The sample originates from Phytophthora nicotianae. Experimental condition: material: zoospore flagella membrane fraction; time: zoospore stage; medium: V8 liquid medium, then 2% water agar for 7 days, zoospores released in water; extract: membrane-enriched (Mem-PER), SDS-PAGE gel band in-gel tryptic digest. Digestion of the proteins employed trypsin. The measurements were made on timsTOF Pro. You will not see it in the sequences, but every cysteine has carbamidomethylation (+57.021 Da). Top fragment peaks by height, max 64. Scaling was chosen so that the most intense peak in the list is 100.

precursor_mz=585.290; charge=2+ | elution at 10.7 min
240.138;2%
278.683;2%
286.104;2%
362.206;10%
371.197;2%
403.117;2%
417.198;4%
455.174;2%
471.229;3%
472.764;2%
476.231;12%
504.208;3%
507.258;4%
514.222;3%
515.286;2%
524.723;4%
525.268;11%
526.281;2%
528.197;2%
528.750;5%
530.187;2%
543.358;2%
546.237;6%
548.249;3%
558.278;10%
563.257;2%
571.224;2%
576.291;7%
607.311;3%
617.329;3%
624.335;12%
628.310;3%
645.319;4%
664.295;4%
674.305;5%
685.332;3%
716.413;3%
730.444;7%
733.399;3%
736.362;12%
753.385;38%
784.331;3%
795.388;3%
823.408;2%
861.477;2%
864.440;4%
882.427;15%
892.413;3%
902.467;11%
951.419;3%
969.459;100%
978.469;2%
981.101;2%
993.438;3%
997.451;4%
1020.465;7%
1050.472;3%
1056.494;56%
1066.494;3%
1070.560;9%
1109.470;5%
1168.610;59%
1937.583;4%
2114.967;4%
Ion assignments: [(362.206, "y3 +SQK"), (525.268, "y4 +Y"), (624.335, "y5 +V"), (753.385, "y6 +E"), (882.427, "y7 +E"), (969.459, "y8 +S"), (1056.494, "y9 +S"), (528.750, "y9^2"), (417.198, "b4"), (546.237, "b5 +E"), (645.319, "b6 +V"), (507.258, "y4-H2O"), (607.311, "y5-NH3"), (736.362, "y6-NH3"), (476.231, "y8-H2O^2"), (576.291, "precursor-H2O^2")]
First choice: LSSEEVYSQK
Confidence in the match: confident
Runners-up: nothing close
Chemical formula: C50H80N12O20; Theoretical neutral mass: 1168.5612 Da; Matched intensity: 57%; Cleavages seen: 7 of 9; Measured neutral mass: 1168.565 Da